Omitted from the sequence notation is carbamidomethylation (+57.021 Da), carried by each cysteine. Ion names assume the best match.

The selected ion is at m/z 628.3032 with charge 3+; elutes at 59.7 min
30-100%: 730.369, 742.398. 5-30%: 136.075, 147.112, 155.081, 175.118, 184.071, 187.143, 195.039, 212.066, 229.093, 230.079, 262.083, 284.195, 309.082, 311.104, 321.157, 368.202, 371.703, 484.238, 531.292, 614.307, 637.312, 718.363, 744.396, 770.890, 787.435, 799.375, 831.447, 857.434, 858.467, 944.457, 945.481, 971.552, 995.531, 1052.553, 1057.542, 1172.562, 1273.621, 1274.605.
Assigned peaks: y1 147.112 | y6 742.398 | y6 2+ 371.703 | y7 857.434 | y8 944.457 | y9 1057.542 | y10 1172.562 | y11 1273.621 | y11 2+ 637.312 | y14 2+ 770.890 | b2 229.093 | b2-NH3 212.066 | int. PG 155.081 | int. PNR 368.202 | int. PGITD 484.238
Proposed peptide: NNNPGITDLSDPNRPMK - 0.90
Mods: none; Molecular formula: C77H127N25O28S; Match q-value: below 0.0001; Observed mass: 1881.888 Da; Stretches of unproven order: P4-I6, P12-M16

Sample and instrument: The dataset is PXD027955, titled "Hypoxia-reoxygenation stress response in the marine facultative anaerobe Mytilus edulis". Material from Mytilus edulis was analysed. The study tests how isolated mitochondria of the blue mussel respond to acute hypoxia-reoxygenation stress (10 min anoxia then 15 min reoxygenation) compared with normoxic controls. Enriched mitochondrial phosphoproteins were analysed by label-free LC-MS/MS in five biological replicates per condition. Recorded for this sample: material: digestive gland mitochondria; extract: phosphoprotein enrichment; treatment: normoxic control. enzyme=trypsin. The instrument in this experiment was Q Exactive.